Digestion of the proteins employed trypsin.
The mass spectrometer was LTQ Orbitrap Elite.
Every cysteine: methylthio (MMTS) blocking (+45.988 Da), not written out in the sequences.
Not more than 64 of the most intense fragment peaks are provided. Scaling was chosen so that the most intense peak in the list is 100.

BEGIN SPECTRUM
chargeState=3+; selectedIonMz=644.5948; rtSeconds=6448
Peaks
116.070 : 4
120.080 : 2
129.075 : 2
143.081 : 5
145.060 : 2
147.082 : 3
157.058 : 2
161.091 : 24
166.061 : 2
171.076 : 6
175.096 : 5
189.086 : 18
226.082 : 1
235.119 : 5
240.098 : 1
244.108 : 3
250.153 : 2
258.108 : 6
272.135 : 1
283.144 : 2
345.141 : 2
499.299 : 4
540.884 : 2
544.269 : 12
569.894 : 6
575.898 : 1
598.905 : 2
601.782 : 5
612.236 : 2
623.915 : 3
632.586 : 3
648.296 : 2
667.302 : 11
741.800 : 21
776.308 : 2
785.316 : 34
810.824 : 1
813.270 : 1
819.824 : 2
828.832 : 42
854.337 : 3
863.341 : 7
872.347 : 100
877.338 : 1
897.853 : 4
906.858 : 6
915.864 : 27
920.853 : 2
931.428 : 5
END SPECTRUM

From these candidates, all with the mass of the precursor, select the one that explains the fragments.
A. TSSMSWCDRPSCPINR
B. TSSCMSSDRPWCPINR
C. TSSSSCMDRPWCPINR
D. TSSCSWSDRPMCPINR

Choice C, TSSSSCMDRPWCPINR. Per candidate, the matched b and y ions number 7 for A, 10 for B, 13 for C and 7 for D.

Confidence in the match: high
Matched peaks:
mz,ion
872.347,y14^2
828.832,y13^2
785.316,y12^2
915.864,y15^2
161.091,a2
741.800,y11^2
189.086,b2
544.269,y8^2
667.302,y10^2
863.341,y14-18^2
258.108,b3-18
171.076,b2-18
906.858,y15-18^2
931.428,y7
601.782,y9^2
499.299,y4
819.824,y13-18^2
345.141,b4-18
648.296,y5
776.308,y12-18^2
250.153,y4^2
272.135,y2-17